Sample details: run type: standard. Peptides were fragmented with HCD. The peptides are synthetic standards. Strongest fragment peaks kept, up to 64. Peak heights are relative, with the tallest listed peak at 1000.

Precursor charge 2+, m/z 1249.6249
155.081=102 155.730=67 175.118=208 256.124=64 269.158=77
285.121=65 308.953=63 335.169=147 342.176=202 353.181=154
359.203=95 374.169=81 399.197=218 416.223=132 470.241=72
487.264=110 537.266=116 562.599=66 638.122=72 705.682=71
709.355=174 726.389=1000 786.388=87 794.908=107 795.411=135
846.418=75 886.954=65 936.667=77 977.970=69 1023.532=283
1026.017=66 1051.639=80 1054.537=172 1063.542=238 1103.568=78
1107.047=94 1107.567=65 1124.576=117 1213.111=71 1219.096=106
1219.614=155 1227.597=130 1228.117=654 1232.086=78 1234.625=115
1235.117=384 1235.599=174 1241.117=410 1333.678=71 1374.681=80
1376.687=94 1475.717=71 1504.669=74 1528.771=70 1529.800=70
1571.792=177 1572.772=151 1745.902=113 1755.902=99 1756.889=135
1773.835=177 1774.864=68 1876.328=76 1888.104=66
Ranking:
1. AASGSPGPTPSPGPGRTPAEPAAAGPSR [0.90]
Monoisotopic mass: 2497.2310 Da
Error: +1.7 ppm
Bond coverage: 11 of 27
Assigned peaks: 175.118 [y1 +R] | 359.203 [y3 +PS] | 416.223 [y4 +G] | 487.264 [y5 +A] | 726.389 [y8 +PAA] | 1023.532 [y11 +PAE] | 1124.576 [y12 +T] | 794.908 [y17^2] | 886.954 [y19^2 +PS] | 374.169 [b5] | 1374.681 [b16] | 1475.717 [b17 +T] | 1572.772 [b18 +P] | 342.176 [y3-NH3] | 399.197 [y4-NH3] | 470.241 [y5-NH3] | 709.355 [y8-NH3] | 1571.792 [y17-NH3] | 786.388 [y17-NH3^2] | 1755.902 [y19-NH3] | 1054.537 [y23-NH3^2] | 1241.117 [precursor-NH3^2] | 155.081 [int. PG] | 353.181 [int. PGPT] | 537.266 [int. PGPTPS] | 795.411 [y17^2+i]